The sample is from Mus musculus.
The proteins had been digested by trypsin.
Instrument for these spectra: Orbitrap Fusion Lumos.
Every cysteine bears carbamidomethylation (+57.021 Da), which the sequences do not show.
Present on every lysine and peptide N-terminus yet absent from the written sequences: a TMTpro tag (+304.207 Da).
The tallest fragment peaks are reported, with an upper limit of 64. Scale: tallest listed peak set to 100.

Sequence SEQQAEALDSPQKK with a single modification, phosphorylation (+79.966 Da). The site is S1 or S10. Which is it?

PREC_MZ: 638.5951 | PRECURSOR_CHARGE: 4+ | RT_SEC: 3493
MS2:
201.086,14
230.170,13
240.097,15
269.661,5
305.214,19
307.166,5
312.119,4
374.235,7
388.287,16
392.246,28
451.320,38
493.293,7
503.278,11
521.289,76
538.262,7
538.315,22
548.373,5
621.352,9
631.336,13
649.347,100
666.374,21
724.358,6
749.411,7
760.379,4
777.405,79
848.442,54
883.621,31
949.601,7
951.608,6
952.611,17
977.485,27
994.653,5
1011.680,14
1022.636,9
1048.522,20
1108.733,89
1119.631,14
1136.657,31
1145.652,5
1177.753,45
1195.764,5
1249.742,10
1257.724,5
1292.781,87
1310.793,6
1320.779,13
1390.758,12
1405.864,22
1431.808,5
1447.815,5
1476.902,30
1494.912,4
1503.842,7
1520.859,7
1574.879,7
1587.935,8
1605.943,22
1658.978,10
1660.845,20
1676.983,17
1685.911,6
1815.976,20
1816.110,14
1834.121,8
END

What is seen for b2 at 521.289, b3 at 649.347 and b4 at 777.405 fits S10 and does not fit S1. The site is S10, that is, SEQQAEALDS[Phospho]PQKK.

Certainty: 0.99
Ion assignments: 451.320: y1 +K | 883.621: y2 +K | 1011.680: y3 +Q | 1108.733: y4 +P | 1390.758: y6 +DS[Phospho] | 1503.842: y7 +L | 1574.879: y8 +A | 392.246: b1 +S | 521.289: b2 +E | 649.347: b3 +Q | 777.405: b4 +Q | 848.442: b5 +A | 977.485: b6 +E | 1048.522: b7 +A | 994.653: y3-NH3 | 1177.753: y5-H3PO4 | 1257.724: y5-H2O | 1292.781: y6-H3PO4 | 1405.864: y7-H3PO4 | 1476.902: y8-H3PO4 | 1605.943: y9-H3PO4 | 1685.911: y9-H2O | 1676.983: y10-H3PO4 | 503.278: b2-H2O | 631.336: b3-H2O | 760.379: b4-NH3 | 493.293: a2 | 621.352: a3 | 749.411: a4 | 201.086: internal-AE | 305.214: intact tag